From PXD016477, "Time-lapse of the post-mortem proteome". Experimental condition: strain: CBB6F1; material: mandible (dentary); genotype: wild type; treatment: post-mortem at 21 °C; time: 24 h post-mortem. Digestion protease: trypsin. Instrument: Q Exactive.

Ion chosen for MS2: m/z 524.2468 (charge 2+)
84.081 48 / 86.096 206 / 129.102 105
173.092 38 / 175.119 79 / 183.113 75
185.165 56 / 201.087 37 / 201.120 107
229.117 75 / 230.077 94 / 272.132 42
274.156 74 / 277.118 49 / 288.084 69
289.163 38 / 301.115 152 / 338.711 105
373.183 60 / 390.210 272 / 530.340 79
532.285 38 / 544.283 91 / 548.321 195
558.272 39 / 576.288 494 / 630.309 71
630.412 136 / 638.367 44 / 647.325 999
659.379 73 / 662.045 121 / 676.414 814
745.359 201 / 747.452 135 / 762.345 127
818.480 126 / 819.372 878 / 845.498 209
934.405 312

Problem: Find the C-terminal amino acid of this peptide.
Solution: R = arginine.

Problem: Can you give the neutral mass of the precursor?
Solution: 1046.479 Da, obtained as 2 × (m/z − 1.00728).

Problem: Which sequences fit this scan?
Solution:
- LDGDAWTNR (99%)

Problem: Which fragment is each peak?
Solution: Imm-L/I at 86.10; y_1 at 175.12; a_2 at 201.12; b_2 at 229.12; y_2-NH3 at 272.13; internal DGD at 288.08; y_2 at 289.16; y_3-NH3 at 373.18; y_3 at 390.21; y_4-H2O at 558.27; y_4 at 576.29; y_5-NH3 at 630.31; y_5 at 647.33; y_6 at 762.35; y_7 at 819.37; y_8 at 934.41

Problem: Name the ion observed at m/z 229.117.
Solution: That peak, m/z 229.117, is b_2: the first 2 residues (LD), charge 1+.

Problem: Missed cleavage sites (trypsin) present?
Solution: None were missed.

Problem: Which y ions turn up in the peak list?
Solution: y1, y2, y3, y4, y5, y6, y7 and y8.

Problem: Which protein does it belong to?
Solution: Calreticulin (Calr, P14211), residues 28 to 36.